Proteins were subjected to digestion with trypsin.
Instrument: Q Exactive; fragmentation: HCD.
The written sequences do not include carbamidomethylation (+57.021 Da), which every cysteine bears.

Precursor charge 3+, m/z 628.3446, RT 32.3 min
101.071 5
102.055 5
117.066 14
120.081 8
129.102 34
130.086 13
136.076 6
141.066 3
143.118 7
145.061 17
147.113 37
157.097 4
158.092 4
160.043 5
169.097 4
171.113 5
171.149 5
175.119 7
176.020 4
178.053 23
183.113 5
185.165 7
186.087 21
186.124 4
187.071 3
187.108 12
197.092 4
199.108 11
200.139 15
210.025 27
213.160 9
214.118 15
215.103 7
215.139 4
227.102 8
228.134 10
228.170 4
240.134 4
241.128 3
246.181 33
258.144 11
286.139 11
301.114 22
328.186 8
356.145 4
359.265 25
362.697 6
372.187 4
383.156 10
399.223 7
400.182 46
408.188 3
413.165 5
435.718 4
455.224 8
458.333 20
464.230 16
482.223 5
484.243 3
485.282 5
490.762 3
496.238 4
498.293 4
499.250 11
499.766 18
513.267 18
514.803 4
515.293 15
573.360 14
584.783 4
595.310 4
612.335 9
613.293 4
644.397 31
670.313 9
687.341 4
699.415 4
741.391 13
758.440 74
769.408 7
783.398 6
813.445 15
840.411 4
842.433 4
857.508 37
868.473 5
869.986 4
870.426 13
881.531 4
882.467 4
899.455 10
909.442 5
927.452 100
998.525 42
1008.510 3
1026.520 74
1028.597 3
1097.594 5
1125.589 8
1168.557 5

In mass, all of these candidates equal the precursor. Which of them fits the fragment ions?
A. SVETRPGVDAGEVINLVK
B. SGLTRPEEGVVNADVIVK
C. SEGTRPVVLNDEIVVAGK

Final answer: B, SGLTRPEEGVVNADVIVK. Counting the matched b and y ions gives 4 for A, 20 for B and 1 for C.

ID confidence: 99%
Fragment annotation:
b9: 927.45
b10: 1026.52
y7: 758.44
int(VNAD): 400.18
a10: 998.53
y1: 147.11
y8: 857.51
y1-H2O: 129.10
y2: 246.18
y6: 644.40
y3: 359.27
int(NAD): 301.11
int(NA): 186.09
y4: 458.33
b2: 145.06
b9(2+): 464.23
y15(2+): 813.45
b5: 515.29
int(VN): 214.12
a2: 117.07
y5: 573.36
b8: 870.43
y1-NH3: 130.09
b7: 741.39
int(DV-CO): 187.11
int(PE-CO): 199.11
int(EGV): 286.14
b3: 258.14
a9: 899.46
int(VI): 213.16
int(DVI): 328.19
int(PE): 227.10
b11: 1125.59
b9-H2O(2+): 455.22
int(ADVI): 399.22
int(VI-CO): 185.17
int(GL-CO): 143.12
int(DV): 215.10
int(PEEG): 413.17
a11: 1097.59
imm E: 102.06
int(GL): 171.11
b9-H2O: 909.44
int(NA-CO): 158.09
a8: 842.43
b8(2+): 435.72
y16(2+): 869.99
y2-H2O: 228.17
b3-H2O: 240.13
int(PEE): 356.15
int(LT): 215.14
int(VN-CO): 186.12
int(GV): 157.10
y10-H2O(2+): 498.29
b10-H2O: 1008.51
int(EG): 187.07